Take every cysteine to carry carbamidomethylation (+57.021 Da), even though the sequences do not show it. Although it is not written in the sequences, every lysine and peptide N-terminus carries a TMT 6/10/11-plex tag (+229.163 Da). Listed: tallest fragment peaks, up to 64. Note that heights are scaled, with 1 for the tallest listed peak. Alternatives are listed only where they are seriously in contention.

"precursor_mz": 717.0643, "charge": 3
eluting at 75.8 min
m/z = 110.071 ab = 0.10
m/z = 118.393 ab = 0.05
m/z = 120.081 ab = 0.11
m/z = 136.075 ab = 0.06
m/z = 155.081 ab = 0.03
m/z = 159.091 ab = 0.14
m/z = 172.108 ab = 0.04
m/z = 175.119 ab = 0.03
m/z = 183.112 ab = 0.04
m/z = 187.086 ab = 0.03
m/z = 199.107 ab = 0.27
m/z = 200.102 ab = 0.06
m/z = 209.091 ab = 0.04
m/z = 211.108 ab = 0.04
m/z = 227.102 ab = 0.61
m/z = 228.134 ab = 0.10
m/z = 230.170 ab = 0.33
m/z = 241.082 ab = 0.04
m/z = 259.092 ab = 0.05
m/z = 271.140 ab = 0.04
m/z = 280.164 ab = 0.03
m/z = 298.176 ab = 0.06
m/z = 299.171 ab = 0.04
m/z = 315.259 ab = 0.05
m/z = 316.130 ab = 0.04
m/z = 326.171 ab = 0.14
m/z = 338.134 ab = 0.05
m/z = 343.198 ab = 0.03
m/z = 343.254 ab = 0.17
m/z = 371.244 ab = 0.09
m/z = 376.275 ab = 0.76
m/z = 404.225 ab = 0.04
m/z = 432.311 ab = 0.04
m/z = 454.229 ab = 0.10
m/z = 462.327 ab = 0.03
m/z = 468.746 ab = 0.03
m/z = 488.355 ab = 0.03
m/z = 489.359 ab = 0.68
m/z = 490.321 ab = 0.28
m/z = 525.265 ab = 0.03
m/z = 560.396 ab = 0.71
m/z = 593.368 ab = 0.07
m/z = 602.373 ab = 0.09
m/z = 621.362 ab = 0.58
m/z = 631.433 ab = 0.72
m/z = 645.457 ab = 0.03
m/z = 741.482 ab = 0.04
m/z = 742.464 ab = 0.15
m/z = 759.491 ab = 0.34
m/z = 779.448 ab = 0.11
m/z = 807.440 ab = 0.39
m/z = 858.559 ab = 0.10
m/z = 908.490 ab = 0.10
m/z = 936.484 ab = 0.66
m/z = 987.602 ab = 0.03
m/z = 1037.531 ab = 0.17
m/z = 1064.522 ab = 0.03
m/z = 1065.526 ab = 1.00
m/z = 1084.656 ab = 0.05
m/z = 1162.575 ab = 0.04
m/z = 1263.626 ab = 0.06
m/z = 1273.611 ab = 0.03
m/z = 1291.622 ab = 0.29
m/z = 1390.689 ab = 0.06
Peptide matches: {"LFMWEEPEVQAALK": 0.99}
PTMs: only the fixed ones; Calculated monoisotopic mass: 2148.1695 Da; Intensity explained: 91%; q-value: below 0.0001; Taxon: Mus musculus
Peak identities: 376.275 -> y(1) +K | 489.359 -> y(2) +L | 560.396 -> y(3) +A | 631.433 -> y(4) +A | 759.491 -> y(5) +Q | 858.559 -> y(6) +V | 987.602 -> y(7) +E | 1084.656 -> y(8) +P | 343.254 -> b(1) +L | 490.321 -> b(2) +F | 621.362 -> b(3) +M | 807.440 -> b(4) +W | 936.484 -> b(5) +E | 1065.526 -> b(6) +E | 1162.575 -> b(7) +P | 1291.622 -> b(8) +E | 1390.689 -> b(9) +V | 742.464 -> y(5)-NH3 | 1273.611 -> b(8)-H2O | 315.259 -> a(1) | 462.327 -> a(2) | 593.368 -> a(3) | 779.448 -> a(4) | 908.490 -> a(5) | 1037.531 -> a(6) | 1263.626 -> a(8) | 172.108 -> internal QA-CO | 199.107 -> internal EP-CO | 200.102 -> internal QA | 209.091 -> internal EP-H2O | 227.102 -> internal EP | 228.134 -> internal VQ | 241.082 -> internal EE-H2O | 259.092 -> internal EE | 271.140 -> internal QAA | 299.171 -> internal VQA | 316.130 -> internal WE | 326.171 -> internal PEV | 454.229 -> internal PEVQ | 525.265 -> internal PEVQA | 120.081 -> imm. F | 159.091 -> imm. W | 230.170 -> whole tag

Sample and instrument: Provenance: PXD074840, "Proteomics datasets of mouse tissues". Source species: Mus musculus. The sample: strain: C57BL/6N; sex: male and female mixed in TMT set. Cleavage enzyme: trypsin. Measured on Orbitrap Exploris 240 (HCD).